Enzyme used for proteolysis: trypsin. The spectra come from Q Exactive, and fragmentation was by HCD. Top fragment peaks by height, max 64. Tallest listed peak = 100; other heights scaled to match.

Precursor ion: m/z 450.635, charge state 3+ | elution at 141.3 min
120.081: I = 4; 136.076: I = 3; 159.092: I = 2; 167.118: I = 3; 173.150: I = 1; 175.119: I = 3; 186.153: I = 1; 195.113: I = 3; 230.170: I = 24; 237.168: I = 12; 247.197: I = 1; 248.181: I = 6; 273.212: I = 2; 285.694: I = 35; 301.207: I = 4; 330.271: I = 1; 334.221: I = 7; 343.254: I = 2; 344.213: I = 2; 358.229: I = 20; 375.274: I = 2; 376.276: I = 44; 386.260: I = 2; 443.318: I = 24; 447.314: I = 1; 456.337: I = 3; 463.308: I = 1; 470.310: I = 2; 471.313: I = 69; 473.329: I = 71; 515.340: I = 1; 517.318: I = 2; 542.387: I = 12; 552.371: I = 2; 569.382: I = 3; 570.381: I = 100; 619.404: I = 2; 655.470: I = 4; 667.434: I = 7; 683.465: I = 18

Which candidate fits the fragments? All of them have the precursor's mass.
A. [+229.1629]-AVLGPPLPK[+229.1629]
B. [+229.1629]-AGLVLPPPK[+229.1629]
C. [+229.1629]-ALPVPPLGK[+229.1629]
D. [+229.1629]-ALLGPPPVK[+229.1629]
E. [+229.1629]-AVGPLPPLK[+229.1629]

Final answer: B, [+229.1629]-AGLVLPPPK[+229.1629].

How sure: 99%
What each peak is: 570.38 = b4; 473.33 = y2; 471.31 = b3; 376.28 = y1; 285.69 = y3++; 443.32 = a3; 230.17 = tag ion; 358.23 = b2; 683.47 = b5; 542.39 = a4; 237.17 = y2++; 334.22 = y4++; 667.43 = y4; 655.47 = a5; 301.21 = b1; 195.11 = internal-PP; 167.12 = internal-PP-CO; 273.21 = a1; 552.37 = b4-H2O